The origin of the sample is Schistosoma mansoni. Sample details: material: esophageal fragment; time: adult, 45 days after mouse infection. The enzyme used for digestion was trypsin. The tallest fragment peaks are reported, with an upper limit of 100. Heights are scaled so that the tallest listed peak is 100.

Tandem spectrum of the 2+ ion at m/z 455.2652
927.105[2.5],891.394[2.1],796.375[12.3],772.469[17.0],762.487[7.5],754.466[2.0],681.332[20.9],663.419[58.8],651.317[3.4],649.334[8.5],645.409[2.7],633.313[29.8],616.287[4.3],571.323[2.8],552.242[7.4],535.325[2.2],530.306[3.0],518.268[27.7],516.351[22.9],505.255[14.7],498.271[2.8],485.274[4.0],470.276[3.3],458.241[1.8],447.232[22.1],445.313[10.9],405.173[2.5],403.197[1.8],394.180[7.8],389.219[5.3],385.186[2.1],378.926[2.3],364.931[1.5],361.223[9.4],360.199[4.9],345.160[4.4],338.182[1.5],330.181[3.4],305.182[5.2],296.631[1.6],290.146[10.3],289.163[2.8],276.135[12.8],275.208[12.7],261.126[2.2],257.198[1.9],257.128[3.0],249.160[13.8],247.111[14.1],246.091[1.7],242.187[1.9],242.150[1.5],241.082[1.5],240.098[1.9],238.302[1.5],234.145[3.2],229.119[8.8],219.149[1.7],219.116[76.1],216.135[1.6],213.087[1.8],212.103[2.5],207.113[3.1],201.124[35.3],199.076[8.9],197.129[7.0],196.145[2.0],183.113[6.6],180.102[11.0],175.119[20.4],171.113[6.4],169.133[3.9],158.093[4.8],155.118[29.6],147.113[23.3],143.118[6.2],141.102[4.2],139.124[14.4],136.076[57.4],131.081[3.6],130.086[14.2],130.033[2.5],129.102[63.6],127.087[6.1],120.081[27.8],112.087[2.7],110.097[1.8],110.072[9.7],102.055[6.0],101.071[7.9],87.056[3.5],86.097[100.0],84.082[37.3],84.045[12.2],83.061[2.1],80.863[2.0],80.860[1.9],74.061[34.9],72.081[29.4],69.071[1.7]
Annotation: y1 = 147.113 | y2 = 275.208 | y4 = 445.313 | y5 = 516.351 | y6 = 663.419 | y7 = 762.487 | b2 = 247.111 | b3 = 394.180 | y1-H2O = 129.102 | y1-NH3 = 130.086 | y2-H2O = 257.198 | b2-CH4SO = 183.113 | b3-CH4SO = 330.181 | b5-CH4SO = 458.241 | b6-CH4SO = 571.323 | a2 = 219.116 | internal-AGL = 242.150 | internal-FAG = 276.135 | internal-FAGL = 389.219 | imm(V) = 72.081 | imm(K-NH3) = 84.082 | imm(L/I) = 86.097 | imm(F) = 120.081
Potential peptides:
* M(+15.99)VFAGLKK, very high, 99%
Modifications: oxidation on M1
Monoisotopic mass: 908.5154 Da
Precursor mass error: +0.5 ppm
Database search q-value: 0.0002
Protein: Cytochrome c-like protein (Q15EU2)
Precursor neutral mass: 908.516 Da
Order taken from the database: G5-L6
Probable second peptide in the scan: DLYASGAGR, 2+, precursor 455.23. Ions: y1 = 175.119 | b2 = 229.119 | y4 = 360.199 | y5 = 447.232 | y6 = 518.268 | y7 = 681.332